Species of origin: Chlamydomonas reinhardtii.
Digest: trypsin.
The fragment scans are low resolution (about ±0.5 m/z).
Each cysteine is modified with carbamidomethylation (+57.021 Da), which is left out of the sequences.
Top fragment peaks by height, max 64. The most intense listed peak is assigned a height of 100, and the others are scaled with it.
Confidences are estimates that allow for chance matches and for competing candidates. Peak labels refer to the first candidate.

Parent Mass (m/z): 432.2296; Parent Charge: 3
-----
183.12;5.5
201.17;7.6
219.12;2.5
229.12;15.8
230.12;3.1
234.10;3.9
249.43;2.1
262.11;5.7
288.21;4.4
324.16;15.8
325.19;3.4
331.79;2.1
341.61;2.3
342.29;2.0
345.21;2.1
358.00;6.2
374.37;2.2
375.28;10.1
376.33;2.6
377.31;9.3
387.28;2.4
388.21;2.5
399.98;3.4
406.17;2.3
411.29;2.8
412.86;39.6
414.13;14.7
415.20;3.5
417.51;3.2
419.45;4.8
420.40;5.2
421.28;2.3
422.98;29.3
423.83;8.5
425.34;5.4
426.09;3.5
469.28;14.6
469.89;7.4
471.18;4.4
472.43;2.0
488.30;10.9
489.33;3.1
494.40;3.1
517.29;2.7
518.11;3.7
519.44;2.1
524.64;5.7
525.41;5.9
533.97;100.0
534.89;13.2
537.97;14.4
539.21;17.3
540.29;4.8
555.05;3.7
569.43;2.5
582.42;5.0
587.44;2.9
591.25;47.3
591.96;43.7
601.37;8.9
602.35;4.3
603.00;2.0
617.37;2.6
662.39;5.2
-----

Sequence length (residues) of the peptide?
A total of 12 residues.

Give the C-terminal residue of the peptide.
That is arginine (R).

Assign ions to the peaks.
229.12 -> b2 | 377.31 -> y7(2+) | 412.86 -> y8(2+) | 469.28 -> y9(2+) | 471.18 -> b4 | 533.97 -> y10(2+) | 591.25 -> y11(2+)

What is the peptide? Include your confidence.
IDELAALAHEGR
ID confidence: 0.99

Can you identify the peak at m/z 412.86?
The ion y8(2+) accounts for m/z 412.86: the last 8 residues (AALAHEGR), charge 2+.

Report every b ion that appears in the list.
b2 and b4.

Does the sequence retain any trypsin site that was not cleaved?
No, none.

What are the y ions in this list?
y7, y8, y9, y10 and y11.